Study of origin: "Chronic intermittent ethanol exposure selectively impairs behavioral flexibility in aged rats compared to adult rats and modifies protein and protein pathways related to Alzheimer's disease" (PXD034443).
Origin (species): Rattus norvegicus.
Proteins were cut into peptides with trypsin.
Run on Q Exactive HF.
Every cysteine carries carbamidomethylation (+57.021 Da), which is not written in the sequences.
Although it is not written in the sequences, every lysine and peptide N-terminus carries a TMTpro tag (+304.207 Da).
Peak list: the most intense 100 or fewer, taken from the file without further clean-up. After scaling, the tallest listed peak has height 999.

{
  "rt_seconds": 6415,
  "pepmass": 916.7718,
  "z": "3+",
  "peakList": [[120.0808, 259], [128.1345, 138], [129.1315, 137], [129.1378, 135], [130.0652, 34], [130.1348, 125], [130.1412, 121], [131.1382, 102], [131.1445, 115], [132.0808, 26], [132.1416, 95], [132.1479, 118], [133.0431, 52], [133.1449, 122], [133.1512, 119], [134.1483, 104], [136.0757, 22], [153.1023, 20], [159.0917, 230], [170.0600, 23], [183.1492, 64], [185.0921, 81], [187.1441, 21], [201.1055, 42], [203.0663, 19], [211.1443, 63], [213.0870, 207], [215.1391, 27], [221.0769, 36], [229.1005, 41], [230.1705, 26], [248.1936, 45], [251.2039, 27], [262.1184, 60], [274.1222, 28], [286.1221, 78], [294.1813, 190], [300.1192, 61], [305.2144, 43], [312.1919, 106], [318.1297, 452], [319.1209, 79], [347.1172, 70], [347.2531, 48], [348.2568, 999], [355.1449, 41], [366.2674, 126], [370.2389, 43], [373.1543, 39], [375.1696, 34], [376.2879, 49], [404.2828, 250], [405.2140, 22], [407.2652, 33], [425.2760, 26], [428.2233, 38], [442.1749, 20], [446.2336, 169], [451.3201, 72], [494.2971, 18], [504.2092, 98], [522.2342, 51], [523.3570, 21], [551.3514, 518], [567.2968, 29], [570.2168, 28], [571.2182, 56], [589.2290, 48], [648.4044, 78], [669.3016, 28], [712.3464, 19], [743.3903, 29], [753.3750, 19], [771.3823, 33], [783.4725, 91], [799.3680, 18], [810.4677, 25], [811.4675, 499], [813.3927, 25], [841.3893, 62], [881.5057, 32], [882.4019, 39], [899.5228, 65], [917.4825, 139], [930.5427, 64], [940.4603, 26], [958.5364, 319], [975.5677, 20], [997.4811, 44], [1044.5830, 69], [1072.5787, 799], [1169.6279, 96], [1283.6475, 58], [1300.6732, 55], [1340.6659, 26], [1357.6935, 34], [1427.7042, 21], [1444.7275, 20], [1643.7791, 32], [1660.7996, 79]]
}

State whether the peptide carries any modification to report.
No, none.

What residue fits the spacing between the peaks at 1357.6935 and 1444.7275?
The two peaks differ by 87.0340; this matches serine (S), residue mass 87.0320.

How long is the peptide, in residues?
Length: 21 residues.

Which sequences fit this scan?
VFPYFNPMGSSEPLTICWPDS - very strong

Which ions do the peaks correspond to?
1072.5787 [b6], 551.3514 [b2], 811.4675 [b4], 318.1297 [y3], 958.5364 [b5], 120.0808 [imm. F], 404.2828 [b1], 159.0917 [imm. W], 213.0870 [internal PD], 294.1813 [internal PLT-18], 128.1345 [reporter], 129.1315 [reporter], 129.1378 [reporter], 130.1348 [reporter], 133.1449 [reporter], 130.1412 [reporter], 133.1512 [reporter], 132.1479 [reporter], 131.1445 [reporter], 312.1919 [internal PLT], 134.1483 [reporter], 131.1382 [reporter], 504.2092 [y4], 1169.6279 [b7], 132.1416 [reporter], 783.4725 [a4], 185.0921 [internal PD-28], 319.1209 [internal CW-28], 1660.7996 [b12], 286.1221 [internal PMG], 648.4044 [b3], 347.1172 [internal CW], 1044.5830 [a6], 183.1492 [internal PL-28], 930.5427 [a5], 211.1443 [internal PL], 300.1192 [y3-18], 262.1184 [internal FN], 1283.6475 [b8-17], 1300.6732 [b8], 133.0431 [imm. C(cam)], 522.2342 [internal PYFN], 376.2879 [a1], 589.2290 [internal PMGSSE], 305.2144 [whole tag], 201.1055 [internal PM-28], 229.1005 [internal PM], 373.1543 [internal PMGS], 221.0769 [y2], 1357.6935 [b9], 375.1696 [internal TIC], 771.3823 [internal PLTICW], 1643.7791 [b12-17], 274.1222 [internal IC], 215.1391 [internal LT], 425.2760 [internal PLTI], 1340.6659 [b9-17], 136.0757 [imm. Y], 187.1441 [internal LT-28], 523.3570 [a2], 1427.7042 [b10-17], 1444.7275 [b10], 203.0663 [y2-18]

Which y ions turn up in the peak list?
y2, y3 and y4.

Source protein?
Similar to 9230105E10Rik protein (Trim5, F7FKX1), residues 491 to 511; the same sequence is also encoded elsewhere (other genes: 1).